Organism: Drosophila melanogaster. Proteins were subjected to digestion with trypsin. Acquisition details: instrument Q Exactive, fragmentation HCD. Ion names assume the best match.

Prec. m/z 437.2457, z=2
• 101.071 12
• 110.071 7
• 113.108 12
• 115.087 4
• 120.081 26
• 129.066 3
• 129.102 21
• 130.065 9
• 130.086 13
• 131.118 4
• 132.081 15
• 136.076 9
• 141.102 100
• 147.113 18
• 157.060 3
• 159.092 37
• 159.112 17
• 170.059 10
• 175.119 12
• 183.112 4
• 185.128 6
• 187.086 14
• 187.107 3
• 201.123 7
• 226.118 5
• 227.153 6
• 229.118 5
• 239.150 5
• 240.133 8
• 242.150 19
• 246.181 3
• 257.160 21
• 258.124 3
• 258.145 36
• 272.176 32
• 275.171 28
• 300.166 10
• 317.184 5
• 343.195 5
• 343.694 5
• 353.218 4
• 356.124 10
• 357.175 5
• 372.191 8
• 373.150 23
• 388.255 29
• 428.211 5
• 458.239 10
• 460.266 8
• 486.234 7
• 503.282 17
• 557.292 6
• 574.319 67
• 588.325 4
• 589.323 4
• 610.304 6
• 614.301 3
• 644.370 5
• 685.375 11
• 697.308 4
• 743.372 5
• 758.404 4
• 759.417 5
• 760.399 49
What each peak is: 147.113 [y1 +K], 275.171 [y2 +Q], 388.255 [y3 +I], 503.282 [y4 +D], 574.319 [y5 +A], 760.399 [y6 +W], 486.234 [b4], 129.102 [y1-H2O], 130.086 [y1-NH3], 257.160 [y2-H2O], 258.145 [y2-NH3], 557.292 [y5-NH3], 743.372 [y6-NH3], 372.191 [y6-NH3++], 272.176 [a2], 458.239 [a4], 201.123 [int DI-CO], 229.118 [int DI], 242.150 [int IQ], 258.124 [int WA], 357.175 [int DIQ], 373.150 [int WAD], 428.211 [int ADIQ], 101.071 [Q immonium], 159.092 [W immonium]
Sequences that fit: {"IWADIQK": "90%", "LWADIQK": "5%"}
I/L variants: identical fragment masses.
Monoisotopic mass: 872.4756 Da
Mass error: +1.4 ppm
Explained intensity: 56%